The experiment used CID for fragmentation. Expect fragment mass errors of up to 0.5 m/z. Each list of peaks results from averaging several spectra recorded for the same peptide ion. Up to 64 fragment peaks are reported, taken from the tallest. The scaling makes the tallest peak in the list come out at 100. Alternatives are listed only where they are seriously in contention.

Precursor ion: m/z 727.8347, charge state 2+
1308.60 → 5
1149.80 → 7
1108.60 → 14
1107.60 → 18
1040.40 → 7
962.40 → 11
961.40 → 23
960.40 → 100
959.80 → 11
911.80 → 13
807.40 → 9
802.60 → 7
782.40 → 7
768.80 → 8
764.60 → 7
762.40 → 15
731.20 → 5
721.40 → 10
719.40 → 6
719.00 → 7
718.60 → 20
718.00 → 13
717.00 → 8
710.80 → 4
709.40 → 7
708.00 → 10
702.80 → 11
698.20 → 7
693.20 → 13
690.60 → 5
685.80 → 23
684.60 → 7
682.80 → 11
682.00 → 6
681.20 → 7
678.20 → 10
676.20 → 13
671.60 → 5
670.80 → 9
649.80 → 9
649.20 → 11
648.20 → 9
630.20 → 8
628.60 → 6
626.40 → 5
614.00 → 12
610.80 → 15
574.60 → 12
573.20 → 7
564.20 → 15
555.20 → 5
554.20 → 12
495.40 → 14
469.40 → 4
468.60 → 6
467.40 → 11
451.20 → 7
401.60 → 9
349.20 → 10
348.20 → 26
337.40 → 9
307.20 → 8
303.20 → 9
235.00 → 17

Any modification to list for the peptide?
Yes, it carries carbamidomethylation on C11.

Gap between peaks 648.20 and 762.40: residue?
Peak-to-peak difference 114.20; matches asparagine (N), residue mass 114.04.

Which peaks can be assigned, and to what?
307.20	y2 +C[+57.0215]K
648.20	y5 +PED
762.40	y6 +N
960.40	y8 +PT
1107.60	y9 +F
554.20	y9^2
610.80	y10^2 +L
235.00	b2 +AY
348.20	b3 +L
495.40	b4 +F
693.20	b6 +PT
807.40	b7 +N
1308.60	b11
630.20	y5-18
467.40	a4
564.20	a5
961.40	y8 isotope
1108.60	y9 isotope

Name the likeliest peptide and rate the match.
1. AYLFPTNPEDC[+57.0215]K (99%)

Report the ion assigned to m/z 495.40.
m/z 495.40, ion b4, the first 4 residues (AYLF), charge 1+.